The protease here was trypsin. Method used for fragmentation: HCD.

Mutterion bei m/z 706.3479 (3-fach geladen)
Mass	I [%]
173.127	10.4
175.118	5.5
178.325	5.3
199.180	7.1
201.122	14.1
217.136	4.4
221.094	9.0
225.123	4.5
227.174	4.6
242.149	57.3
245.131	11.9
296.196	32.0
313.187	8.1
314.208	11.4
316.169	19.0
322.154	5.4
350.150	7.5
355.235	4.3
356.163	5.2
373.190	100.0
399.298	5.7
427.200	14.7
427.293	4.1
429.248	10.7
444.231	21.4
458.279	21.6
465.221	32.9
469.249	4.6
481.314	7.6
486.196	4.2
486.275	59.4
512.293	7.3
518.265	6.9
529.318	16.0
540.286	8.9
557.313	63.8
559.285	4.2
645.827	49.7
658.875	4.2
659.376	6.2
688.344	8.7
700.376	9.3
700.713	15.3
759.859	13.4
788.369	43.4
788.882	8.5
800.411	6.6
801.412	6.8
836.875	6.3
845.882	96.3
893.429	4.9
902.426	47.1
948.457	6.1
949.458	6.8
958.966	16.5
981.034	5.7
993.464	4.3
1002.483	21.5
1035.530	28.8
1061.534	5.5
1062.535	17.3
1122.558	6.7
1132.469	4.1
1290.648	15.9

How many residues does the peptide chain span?
Its length is 19 residues.

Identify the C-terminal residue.
Arginine, R.

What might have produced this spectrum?
ISLLDGC[+125.0477]PASPHLEDTPAR
Conf.: confident

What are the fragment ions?
175.118 = y1, 559.285 = y5, 801.412 = y7, 1035.530 = y9, 518.265 = y9(2+), 1122.558 = y10, 1290.648 = y12, 645.827 = y12(2+), 759.859 = y13(2+), 788.369 = y14(2+), 845.882 = y15(2+), 902.426 = y16(2+), 958.966 = y17(2+), 1002.483 = y18(2+), 201.122 = b2, 314.208 = b3, 427.293 = b4, 836.875 = y15-H2O(2+), 296.196 = b3-H2O, 173.127 = a2, 399.298 = a4, 199.180 = internal LL-CO, 227.174 = internal LL, 322.154 = internal SPH

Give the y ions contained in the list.
y1, y5, y7, y9, y10, y12, y13, y14, y15, y16, y17 and y18.

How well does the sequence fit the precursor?
The m/z should be 706.3492 in theory, so the error is -1.9 ppm.

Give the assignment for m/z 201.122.
That peak, m/z 201.122, is b2: the first 2 residues (IS), charge 1+.